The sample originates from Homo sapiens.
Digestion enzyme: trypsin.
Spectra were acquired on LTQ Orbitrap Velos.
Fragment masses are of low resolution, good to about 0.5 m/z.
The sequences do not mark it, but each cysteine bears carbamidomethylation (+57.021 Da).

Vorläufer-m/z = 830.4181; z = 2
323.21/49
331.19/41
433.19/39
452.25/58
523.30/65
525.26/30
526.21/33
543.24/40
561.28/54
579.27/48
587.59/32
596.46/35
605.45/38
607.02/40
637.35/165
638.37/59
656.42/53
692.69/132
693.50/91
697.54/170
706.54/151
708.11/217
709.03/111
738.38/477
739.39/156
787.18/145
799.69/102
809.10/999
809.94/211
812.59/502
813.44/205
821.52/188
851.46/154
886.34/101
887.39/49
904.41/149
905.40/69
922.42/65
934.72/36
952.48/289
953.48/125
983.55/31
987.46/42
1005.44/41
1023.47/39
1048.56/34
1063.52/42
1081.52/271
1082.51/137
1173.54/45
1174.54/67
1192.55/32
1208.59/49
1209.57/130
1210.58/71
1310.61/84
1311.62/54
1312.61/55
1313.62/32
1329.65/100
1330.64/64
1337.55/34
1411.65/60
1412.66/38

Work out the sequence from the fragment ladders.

The precursor ion at m/z 830.4181 carries charge 2+, so its neutral mass is 1658.822 Da.

We read the y series from the C-terminus, starting from water plus a proton (19.018):
y? 323.21: +304.19 = unidentified residues
y? 452.25: +129.04 = E
y? 523.30: +71.05 = A
y? 637.35: +114.05 = N
y? 738.38: +101.03 = T
y? 851.46: +113.08 = L/I
y? 952.48: +101.02 = T
y? 1081.52: +129.04 = E
y? 1209.57: +128.05 = K/Q
y? 1310.61: +101.04 = T
y? 1411.65: +101.04 = T
Going from the last y ion to the whole peptide (MH+): 248.18 = tentatively F + T, or M(+15.99) + T, order unknown

b-ion ladder, read starting at the N-terminus, from a single proton (1.007):
b? 579.27: +578.26 = unidentified residues
b? 922.42: +343.15 = unidentified residues
b? 1023.47: +101.05 = T
b? 1208.59: +185.12 = tentatively A + N, or G + K/Q, order unknown
b? 1337.55: +128.96 = E
MH+ less water exceeds the last b ion by 304.27, corresponding to unidentified residues

That gives [gap 248.18]TT(K/Q)ETLTNAE[gap 304.19]; these steps do not settle the rest. Mass does not tell L from I, so L stands for either.

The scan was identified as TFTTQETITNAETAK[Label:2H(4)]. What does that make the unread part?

TF weighs 248.116, for the gap of 248.18.
TAK[Label:2H(4)] weighs 304.205, for the gap of 304.19.
Total: 1658.830 Da calculated, 1658.822 Da from the precursor.

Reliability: 99%
Marked peaks: 738.38 y7; 952.48 y9; 1081.52 y10; 821.52 parent-H2O++; 697.54 y13-H2O++; 637.35 y6; 739.39 y7 M+1; 851.46 y8; 706.54 y13++; 904.41 b8-H2O; 1082.51 y10 M+1; 1209.57 y11; 953.48 y9 M+1; 1310.61 y12; 1210.58 y11 M+1; 523.30 y5; 922.42 b8; 1411.65 y13; 638.37 y6 M+1; 452.25 y4; 1311.62 y12 M+1; 561.28 b5-H2O; 323.21 y3; 1208.59 b11; 579.27 b5; 1063.52 y10-H2O; 1005.44 b9-H2O; 433.19 b4-H2O; 1023.47 b9; 605.45 y11++; 1412.66 y13 M+1; 1337.55 b12; 1192.55 y11-NH3